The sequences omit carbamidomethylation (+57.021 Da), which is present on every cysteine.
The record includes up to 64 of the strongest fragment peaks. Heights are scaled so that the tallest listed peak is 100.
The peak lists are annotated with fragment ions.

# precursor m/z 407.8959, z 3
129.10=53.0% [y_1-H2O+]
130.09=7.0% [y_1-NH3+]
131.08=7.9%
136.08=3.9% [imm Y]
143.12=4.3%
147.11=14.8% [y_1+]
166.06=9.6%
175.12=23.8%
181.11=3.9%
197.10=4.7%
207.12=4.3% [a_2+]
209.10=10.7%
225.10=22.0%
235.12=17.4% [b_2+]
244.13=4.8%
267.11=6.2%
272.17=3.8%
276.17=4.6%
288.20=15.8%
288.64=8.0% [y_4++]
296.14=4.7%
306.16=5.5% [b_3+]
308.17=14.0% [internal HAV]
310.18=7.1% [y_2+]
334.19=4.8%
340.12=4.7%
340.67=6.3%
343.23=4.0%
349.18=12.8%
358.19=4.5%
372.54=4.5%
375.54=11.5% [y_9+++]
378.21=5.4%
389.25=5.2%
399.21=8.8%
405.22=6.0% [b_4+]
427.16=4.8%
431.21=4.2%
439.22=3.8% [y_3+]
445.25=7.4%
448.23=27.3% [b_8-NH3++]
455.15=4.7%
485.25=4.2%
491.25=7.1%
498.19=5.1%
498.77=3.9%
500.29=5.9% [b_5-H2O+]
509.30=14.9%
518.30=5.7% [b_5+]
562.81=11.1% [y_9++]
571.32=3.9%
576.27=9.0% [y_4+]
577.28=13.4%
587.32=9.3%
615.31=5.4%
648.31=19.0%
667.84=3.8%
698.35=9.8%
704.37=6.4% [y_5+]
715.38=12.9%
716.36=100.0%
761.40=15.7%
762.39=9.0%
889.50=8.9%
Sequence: PHAVIKHEYK [99%]
Molecular formula: C57H88N16O14
Calculated mass: 1220.6666 Da
Mass error: -0.6 ppm
Backbone bonds with an ion: 9 of 9
From protein: Sushi domain-containing protein (LOC127362481, A0A8P4GD71)
Residues: 156-165
Organism: Dicentrarchus labrax
Measured neutral mass: 1220.666 Da
Termini: one end was not made by the enzyme
Order not shown by the fragments: none

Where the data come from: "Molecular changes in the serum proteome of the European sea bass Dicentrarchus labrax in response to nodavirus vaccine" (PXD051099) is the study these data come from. Organism(s): Dicentrarchus labrax. The study characterises the serum proteome of European sea bass by shotgun proteomics and compares serum from fish vaccinated against red-spotted grouper nervous necrosis nodavirus (RGNNV) with serum from unvaccinated fish. Protease used: trypsin. For these measurements the instrument was Orbitrap Exploris 480.